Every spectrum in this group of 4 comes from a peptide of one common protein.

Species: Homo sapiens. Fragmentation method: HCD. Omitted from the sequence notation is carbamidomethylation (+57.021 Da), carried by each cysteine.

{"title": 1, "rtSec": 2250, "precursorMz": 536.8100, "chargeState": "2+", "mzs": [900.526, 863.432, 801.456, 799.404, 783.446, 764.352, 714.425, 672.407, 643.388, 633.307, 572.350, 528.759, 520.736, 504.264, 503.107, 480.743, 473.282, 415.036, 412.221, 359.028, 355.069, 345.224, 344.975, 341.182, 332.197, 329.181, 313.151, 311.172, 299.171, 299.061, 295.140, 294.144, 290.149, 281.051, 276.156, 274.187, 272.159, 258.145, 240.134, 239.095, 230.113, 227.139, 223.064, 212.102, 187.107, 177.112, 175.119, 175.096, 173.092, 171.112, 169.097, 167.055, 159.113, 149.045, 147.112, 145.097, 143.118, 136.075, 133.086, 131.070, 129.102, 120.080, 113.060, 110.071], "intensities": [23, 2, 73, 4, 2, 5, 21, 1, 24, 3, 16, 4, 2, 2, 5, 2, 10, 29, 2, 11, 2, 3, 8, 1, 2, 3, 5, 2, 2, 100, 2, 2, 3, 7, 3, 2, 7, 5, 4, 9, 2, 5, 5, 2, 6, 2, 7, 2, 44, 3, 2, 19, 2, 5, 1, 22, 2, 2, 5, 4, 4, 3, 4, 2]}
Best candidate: TAVSAAVQAVR
Confidence: 99%
Interpreted peaks:
175.119,y1+ +R
274.187,y2+ +V
345.224,y3+ +A
473.282,y4+ +Q
572.350,y5+ +V
643.388,y6+ +A
714.425,y7+ +A
801.456,y8+ +S
900.526,y9+ +V
173.092,b2+ +TA
272.159,b3+ +V
783.446,y8-H2O+
341.182,b4-H2O+
412.221,b5-H2O+
145.097,a2+
143.118,internal-AV-CO
159.113,internal-VS-CO
169.097,internal-VS-H2O
171.112,internal-AV
187.107,internal-VS
212.102,internal-SAA-H2O
230.113,internal-SAA
240.134,internal-AVS-H2O
258.145,internal-AVS
299.171,internal-AVQ
329.181,internal-AVSA

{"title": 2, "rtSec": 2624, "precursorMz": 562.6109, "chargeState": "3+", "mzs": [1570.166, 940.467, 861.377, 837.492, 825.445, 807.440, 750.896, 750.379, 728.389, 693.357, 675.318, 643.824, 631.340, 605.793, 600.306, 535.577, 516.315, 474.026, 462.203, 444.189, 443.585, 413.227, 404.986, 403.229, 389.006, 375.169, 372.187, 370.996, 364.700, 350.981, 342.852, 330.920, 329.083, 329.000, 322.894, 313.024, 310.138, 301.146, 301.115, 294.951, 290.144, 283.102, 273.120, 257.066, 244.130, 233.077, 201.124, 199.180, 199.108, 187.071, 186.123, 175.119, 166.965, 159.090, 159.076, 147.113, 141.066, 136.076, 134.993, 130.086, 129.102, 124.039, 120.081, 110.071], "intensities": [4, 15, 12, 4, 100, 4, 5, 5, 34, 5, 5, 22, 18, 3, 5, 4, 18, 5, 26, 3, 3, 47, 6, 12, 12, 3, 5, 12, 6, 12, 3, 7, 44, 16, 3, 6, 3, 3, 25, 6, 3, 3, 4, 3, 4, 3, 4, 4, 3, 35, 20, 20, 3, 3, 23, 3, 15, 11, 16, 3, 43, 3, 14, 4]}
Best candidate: GENVSMKDPPDLLDR
Confidence: 99%
Interpreted peaks:
175.119,y1+ +R
290.144,y2+ +D
403.229,y3+ +L
516.315,y4+ +L
631.340,y5+ +D
728.389,y6+ +P
364.700,y6++
825.445,y7+ +P
413.227,y7++
940.467,y8+ +D
600.306,y10++ +MK
643.824,y11++ +S
693.357,y12++ +V
750.379,y13++ +N
187.071,b2+ +GE
301.115,b3+ +N
861.377,b8+
807.440,y7-H2O+
283.102,b3-H2O+
159.076,a2+
273.120,a3+
244.130,internal-KD
310.138,internal-DPP
375.169,internal-MKD
462.203,internal-SMKD

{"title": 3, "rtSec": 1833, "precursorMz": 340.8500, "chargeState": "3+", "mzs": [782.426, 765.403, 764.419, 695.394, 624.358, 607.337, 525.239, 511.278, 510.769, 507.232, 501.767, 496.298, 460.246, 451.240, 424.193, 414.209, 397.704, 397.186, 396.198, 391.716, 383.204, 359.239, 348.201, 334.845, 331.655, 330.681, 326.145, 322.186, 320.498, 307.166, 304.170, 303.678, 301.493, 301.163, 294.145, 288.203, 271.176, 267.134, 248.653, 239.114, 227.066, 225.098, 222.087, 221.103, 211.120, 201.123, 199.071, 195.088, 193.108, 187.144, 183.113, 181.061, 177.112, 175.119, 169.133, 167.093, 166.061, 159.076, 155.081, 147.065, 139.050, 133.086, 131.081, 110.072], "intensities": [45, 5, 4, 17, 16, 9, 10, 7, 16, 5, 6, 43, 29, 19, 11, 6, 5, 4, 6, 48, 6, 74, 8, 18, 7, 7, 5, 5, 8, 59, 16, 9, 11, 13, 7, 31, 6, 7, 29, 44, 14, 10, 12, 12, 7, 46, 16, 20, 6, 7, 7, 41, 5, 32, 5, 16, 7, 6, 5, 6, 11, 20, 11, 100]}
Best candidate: THSAQHALR
Confidence: 99%
Interpreted peaks:
175.119,y1+ +R
288.203,y2+ +L
359.239,y3+ +A
496.298,y4+ +H
248.653,y4++
624.358,y5+ +Q
695.394,y6+ +A
348.201,y6++
782.426,y7+ +S
391.716,y7++
460.246,y8++ +H
307.166,y8+++
239.114,b2+ +TH
326.145,b3+ +S
397.186,b4+ +A
525.239,b5+ +Q
331.655,b6++ +H
271.176,y2-NH3+
304.170,y5-NH3++
764.419,y7-H2O+
765.403,y7-NH3+
383.204,y7-NH3++
451.240,y8-H2O++
221.103,b2-H2O+
507.232,b5-H2O+
211.120,a2+
334.845,prec-H2O+++
510.769,prec++
131.081,internal-SA-CO
159.076,internal-SA
225.098,internal-HS
322.186,internal-HAL
424.193,internal-HSAQ
110.072,H immonium

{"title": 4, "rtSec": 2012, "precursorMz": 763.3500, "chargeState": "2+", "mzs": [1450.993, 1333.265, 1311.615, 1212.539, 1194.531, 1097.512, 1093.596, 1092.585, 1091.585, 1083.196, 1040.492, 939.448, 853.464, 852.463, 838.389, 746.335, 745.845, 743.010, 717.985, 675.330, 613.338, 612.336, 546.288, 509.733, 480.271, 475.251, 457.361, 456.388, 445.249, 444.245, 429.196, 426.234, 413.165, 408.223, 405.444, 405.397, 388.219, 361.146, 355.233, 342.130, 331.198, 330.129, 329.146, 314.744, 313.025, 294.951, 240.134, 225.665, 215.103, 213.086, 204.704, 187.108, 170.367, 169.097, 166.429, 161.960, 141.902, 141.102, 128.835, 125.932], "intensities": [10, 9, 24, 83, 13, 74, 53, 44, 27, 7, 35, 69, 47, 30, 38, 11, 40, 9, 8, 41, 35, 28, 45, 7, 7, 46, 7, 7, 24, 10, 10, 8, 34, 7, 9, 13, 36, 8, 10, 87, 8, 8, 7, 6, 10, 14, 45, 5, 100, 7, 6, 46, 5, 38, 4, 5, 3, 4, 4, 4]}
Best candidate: VDVDGTTYEASGPSK
Confidence: 90%
Interpreted peaks:
331.198,y3+ +PSK
388.219,y4+ +G
475.251,y5+ +S
546.288,y6+ +A
675.330,y7+ +E
838.389,y8+ +Y
939.448,y9+ +T
1040.492,y10+ +T
1097.512,y11+ +G
1212.539,y12+ +D
1311.615,y13+ +V
215.103,b2+ +VD
429.196,b4+ +VD
1194.531,y12-H2O+
187.108,a2+
329.146,internal-SGPS
330.129,internal-DVD

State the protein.
Spermatid perinuclear RNA-binding protein (STRBP, Q96SI9).

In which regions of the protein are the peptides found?
GENVSMKDPPDLLDR (178-192), THSAQHALR (307-315), VDVDGTTYEASGPSK (422-436), TAVSAAVQAVR (598-608).

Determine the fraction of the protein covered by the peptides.
50 of 672 residues covered (7%).